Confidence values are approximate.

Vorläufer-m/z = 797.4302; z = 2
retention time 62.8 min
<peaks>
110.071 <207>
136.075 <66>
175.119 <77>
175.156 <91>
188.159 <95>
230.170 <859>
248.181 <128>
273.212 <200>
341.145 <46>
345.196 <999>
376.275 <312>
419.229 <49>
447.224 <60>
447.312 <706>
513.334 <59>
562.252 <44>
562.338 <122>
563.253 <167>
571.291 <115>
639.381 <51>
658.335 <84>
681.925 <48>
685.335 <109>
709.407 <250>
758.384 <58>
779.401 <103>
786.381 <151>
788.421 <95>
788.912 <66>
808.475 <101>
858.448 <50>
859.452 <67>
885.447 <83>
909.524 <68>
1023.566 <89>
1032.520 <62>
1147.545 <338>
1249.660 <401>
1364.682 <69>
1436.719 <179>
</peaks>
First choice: [TMT6plex]-N[Deamidated]PENTVFDAK[TMT6plex]
Chance of being right: 0.99
Modified residues: a TMT 6/10/11-plex tag on the N-terminus, deamidation on N1 and a TMT 6/10/11-plex tag on K10
Formula: C65[13C]8H114N14[15N]2O23
Monoisotopic mass: 1592.8452 Da
Error: +0.4 ppm
Order not shown by the fragments: P2-E3
Peak annotations: whole tag (230.170) | PEN internal (341.145) | b1 (345.196) | y1 (376.275) | y2 (447.312) | y3 (562.338) | b3 (571.291) | b4 (685.335) | y4 (709.407) | a5 (758.384) | b5 (786.381) | precursor-H2O^2 (788.421) | precursor-NH3^2 (788.912) | y5 (808.475) | b6 (885.447) | y6 (909.524) | y7 (1023.566) | b7 (1032.520) | b8 (1147.545) | y9 (1249.660)

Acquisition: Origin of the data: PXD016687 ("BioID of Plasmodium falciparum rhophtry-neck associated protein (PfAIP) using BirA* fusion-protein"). The material is from Plasmodium falciparum. The study characterises the rhoptry protein ARO and its interacting protein AIP in Plasmodium falciparum and their role in red blood cell invasion. Proximity biotinylation (DiQ-BioID) was used: parasites expressing PfAIP-2xFKBP-GFP and a mCherry-FRB-BirA* ligase were split into rapalog-treated and untreated cultures, biotinylated proteins were enriched and compared by TMT labelling. Cleavage enzyme: trypsin.